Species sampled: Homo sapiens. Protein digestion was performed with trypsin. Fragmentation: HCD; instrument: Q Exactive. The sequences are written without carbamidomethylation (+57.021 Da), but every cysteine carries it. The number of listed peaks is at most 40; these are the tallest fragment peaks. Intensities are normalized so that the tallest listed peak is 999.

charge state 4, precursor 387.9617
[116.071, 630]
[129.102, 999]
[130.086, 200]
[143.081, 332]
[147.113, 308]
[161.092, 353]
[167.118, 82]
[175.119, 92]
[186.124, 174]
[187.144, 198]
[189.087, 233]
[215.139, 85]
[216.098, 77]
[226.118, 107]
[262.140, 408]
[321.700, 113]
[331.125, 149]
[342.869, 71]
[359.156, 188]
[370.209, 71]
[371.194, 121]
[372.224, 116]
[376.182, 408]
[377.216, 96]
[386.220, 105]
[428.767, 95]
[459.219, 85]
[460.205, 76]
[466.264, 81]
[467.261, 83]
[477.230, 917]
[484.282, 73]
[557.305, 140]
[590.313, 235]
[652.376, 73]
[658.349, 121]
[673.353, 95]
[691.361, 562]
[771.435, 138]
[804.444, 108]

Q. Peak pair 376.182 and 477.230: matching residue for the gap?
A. For a gap of 101.048, the match is threonine (T), with residue mass 101.048.

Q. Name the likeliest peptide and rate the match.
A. STGKENKITITNDK
Probability correct: 99%

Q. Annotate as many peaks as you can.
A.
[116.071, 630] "unknown"
[129.102, 999] "y1-H2O"
[130.086, 200] "y1-NH3"
[143.081, 332] "unknown"
[147.113, 308] "y1"
[161.092, 353] "a2"
[167.118, 82] "unknown"
[175.119, 92] "unknown"
[186.124, 174] "internal-GK"
[187.144, 198] "internal-IT-CO"
[189.087, 233] "b2"
[215.139, 85] "internal-IT"
[216.098, 77] "internal-TN"
[226.118, 107] "unknown"
[262.140, 408] "y2"
[321.700, 113] "unknown"
[331.125, 149] "internal-TND"
[342.869, 71] "unknown"
[359.156, 188] "y3-NH3"
[370.209, 71] "unknown"
[371.194, 121] "unknown"
[372.224, 116] "unknown"
[376.182, 408] "y3"
[377.216, 96] "unknown"
[386.220, 105] "unknown"
[428.767, 95] "unknown"
[459.219, 85] "y4-H2O"
[460.205, 76] "y4-NH3"
[466.264, 81] "unknown"
[467.261, 83] "unknown"
[477.230, 917] "y4"
[484.282, 73] "unknown"
[557.305, 140] "unknown"
[590.313, 235] "y5"
[652.376, 73] "unknown"
[658.349, 121] "unknown"
[673.353, 95] "y6-H2O"
[691.361, 562] "y6"
[771.435, 138] "unknown"
[804.444, 108] "y7"

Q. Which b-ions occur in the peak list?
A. b2.

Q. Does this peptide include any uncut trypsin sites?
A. 2, C-terminal to K4 and K7.

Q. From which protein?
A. Heat shock-related 70 kDa protein 2 (HSPA2, P54652), residues 497 to 510; it is shared, with other genes numbering 1.

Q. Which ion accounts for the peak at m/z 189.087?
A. The ion b2 gives the peak at m/z 189.087; it corresponds to the first 2 residues (ST), charge 1+.